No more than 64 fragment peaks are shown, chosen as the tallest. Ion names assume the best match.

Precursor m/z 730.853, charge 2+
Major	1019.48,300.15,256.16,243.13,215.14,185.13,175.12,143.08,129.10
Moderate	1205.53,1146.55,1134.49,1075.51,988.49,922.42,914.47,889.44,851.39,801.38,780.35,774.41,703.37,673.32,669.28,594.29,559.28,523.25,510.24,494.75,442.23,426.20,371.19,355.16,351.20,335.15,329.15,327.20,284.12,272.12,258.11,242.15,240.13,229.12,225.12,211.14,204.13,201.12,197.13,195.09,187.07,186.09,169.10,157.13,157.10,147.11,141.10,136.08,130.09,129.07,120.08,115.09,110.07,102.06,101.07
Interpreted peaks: Imm-E at 102.06, a2 at 115.09, Imm-F at 120.08, y1-H2O at 129.10, y1-NH3 at 130.09, b2 at 143.08, y1 at 147.11, y2 at 204.13, int(PAA) at 240.13, b3 at 256.16, int(AGE) at 258.11, int(ADP) at 284.12, int(LAD) at 300.15, b4 at 327.20, int(AAGE) at 329.15, y3 at 351.20, int(ADPA) at 355.16, int(ALAD) at 371.19, y9^2 at 426.20, b5 at 442.23, y11^2 at 510.24, y5 at 523.25, y6 at 594.29, y8 at 780.35, y9 at 851.39, y10 at 922.42, y11 at 1019.48, y12 at 1134.49
Leading candidate: AALADPAAGEAGDFGK - firm
Monoisotopic mass: 1459.6943 Da
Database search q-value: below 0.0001
Protein: Aspartate/homoserine dehydrogenase NAD-binding domain-containing protein (PANT1444_LOCUS6603, A0A7S0HGD6)
Protein positions: 122-137
Precursor neutral mass: 1459.691 Da

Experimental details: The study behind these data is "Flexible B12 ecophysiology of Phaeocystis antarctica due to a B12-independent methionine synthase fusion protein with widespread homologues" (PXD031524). Origin (species): Phaeocystis antarctica. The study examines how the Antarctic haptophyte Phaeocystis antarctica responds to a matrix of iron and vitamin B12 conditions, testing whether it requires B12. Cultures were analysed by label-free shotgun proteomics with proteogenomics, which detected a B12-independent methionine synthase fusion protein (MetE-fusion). Proteins were digested with trypsin. The measurements were made on Q Exactive.